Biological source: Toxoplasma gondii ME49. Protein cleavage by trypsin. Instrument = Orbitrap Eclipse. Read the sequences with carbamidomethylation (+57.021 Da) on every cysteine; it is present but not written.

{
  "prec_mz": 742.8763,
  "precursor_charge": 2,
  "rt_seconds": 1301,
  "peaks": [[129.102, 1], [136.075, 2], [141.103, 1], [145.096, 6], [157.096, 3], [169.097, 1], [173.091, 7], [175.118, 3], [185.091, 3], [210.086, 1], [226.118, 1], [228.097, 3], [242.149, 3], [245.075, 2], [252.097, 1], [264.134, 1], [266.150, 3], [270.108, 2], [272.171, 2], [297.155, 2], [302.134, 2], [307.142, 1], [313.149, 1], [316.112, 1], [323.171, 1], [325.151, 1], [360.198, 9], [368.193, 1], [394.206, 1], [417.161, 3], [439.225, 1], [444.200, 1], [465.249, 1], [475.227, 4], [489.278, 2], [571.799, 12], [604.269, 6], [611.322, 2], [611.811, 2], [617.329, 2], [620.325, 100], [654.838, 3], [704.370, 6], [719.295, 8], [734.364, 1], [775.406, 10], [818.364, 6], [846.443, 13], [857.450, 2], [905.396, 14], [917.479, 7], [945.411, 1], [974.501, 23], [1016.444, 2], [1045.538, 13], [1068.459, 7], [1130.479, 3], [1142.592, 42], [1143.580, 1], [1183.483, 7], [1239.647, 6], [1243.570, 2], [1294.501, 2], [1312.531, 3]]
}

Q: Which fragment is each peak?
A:
175.118 y1 +R
489.278 y4 +SLN
704.370 y6 +SQ
775.406 y7 +A
846.443 y8 +A
917.479 y9 +A
974.501 y10 +G
1045.538 y11 +A
1142.592 y12 +P
571.799 y12^2
1239.647 y13 +P
620.325 y13^2
611.322 y13-H2O^2
611.811 y13-NH3^2
654.838 y14-H2O^2
228.097 b3-H2O
325.151 b4-H2O
734.364 parent-NH3^2
141.103 int PA-CO
157.096 int SP-CO
169.097 int PA
185.091 int SP
226.118 int PAG
266.150 int PPA
297.155 int PAGA
323.171 int PPAG
368.193 int PAGAA
394.206 int PPAGA
465.249 int PPAGAA

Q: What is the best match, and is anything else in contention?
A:
#1 ASSPPAGAAASQSLNR (0.99)

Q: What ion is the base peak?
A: The m/z 620.325 peak is y13^2, meaning the last 13 residues (PPAGAAASQSLNR), charge 2+.